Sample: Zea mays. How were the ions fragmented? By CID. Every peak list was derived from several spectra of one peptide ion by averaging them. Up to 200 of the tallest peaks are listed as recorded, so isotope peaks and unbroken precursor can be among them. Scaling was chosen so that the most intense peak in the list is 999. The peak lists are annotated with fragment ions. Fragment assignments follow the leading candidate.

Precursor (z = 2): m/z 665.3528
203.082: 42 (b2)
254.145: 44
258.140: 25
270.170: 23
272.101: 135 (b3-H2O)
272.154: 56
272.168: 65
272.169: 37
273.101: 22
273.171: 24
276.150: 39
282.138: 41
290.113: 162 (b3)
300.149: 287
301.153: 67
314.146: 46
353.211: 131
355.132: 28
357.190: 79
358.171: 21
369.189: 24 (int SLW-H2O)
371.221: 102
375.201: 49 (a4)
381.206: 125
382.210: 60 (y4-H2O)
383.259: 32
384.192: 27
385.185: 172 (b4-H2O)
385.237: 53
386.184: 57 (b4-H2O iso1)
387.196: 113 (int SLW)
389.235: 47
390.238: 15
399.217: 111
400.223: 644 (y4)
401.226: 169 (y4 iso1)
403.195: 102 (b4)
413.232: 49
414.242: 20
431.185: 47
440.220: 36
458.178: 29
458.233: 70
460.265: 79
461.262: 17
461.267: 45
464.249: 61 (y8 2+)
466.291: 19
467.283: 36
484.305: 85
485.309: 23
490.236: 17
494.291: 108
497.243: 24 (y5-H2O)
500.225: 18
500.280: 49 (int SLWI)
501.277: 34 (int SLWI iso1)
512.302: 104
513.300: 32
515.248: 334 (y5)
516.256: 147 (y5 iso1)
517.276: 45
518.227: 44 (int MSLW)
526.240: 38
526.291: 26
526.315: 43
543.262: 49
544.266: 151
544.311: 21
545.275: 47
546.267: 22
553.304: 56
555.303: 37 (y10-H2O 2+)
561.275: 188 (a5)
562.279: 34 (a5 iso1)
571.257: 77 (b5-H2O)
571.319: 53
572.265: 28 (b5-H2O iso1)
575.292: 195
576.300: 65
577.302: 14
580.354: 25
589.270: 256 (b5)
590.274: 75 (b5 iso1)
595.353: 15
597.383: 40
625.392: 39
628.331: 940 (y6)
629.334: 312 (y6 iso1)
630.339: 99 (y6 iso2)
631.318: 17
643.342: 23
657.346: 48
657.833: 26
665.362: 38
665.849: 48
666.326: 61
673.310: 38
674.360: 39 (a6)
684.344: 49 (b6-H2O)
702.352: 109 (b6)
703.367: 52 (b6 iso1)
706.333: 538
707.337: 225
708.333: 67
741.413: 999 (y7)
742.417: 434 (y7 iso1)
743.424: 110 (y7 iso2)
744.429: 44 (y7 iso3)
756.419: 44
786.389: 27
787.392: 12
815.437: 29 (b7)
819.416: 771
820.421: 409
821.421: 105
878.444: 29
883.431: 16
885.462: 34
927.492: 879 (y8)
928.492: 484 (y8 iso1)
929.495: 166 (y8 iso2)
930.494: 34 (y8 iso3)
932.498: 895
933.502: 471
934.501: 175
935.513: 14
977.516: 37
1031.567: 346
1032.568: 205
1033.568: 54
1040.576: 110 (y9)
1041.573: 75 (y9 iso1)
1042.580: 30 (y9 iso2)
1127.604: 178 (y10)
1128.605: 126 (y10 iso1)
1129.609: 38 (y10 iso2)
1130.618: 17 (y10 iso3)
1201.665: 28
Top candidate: AMSLWILDPAGR - 0.99
PTMs: none
Elemental formula: C60H96N16O16S
Theoretical neutral mass: 1328.6911 Da
Intensity explained: 51%
Bonds covered: 7 of 11
Stretches of unproven order: A1-M2, P9-R12